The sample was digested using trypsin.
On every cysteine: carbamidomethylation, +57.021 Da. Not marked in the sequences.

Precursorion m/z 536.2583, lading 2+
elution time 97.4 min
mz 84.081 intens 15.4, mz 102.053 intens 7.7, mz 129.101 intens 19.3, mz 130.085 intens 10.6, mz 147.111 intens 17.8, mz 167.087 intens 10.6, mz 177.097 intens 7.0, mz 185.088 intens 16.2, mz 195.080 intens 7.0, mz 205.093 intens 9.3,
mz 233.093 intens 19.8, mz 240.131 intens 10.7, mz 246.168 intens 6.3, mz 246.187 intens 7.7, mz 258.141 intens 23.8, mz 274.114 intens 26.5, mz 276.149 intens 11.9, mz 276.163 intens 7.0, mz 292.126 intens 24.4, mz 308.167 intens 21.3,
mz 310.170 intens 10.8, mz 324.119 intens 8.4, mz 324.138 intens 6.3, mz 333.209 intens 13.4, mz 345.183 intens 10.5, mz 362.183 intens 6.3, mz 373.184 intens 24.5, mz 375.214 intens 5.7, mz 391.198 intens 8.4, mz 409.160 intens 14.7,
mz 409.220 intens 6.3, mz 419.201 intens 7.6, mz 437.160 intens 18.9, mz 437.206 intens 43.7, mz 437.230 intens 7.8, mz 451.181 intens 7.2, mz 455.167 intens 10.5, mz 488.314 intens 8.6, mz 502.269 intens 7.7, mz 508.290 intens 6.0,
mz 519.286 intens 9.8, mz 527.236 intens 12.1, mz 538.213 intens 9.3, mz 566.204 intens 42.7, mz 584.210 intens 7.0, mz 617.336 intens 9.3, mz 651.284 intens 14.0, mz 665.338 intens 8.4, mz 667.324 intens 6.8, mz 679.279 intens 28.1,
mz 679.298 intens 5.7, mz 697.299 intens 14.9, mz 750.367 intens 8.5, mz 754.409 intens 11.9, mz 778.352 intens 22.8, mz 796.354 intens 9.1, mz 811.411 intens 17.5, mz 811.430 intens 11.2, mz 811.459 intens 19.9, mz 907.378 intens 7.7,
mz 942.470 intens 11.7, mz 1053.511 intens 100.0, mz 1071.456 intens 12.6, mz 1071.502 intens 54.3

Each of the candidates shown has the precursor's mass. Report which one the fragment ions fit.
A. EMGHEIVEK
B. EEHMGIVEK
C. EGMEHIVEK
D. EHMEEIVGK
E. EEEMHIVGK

EMGHEIVEK, choice A. Matched b and y fragment ions: 9 for A, 6 for B, 7 for C, 2 for D and 2 for E.

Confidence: 0.99
Fragment ions:
mz,ion
84.081,immonium K-17
102.053,a1
129.101,y1-18
130.085,y1-17
147.111,y1
233.093,a2
258.141,y2-18
437.160,b4-18
455.167,b4
488.314,y4
566.204,b5-18
584.210,b5
679.279,b6-18
697.299,b6
754.409,y6
778.352,b7-18
796.354,b7
811.430,y7
942.470,y8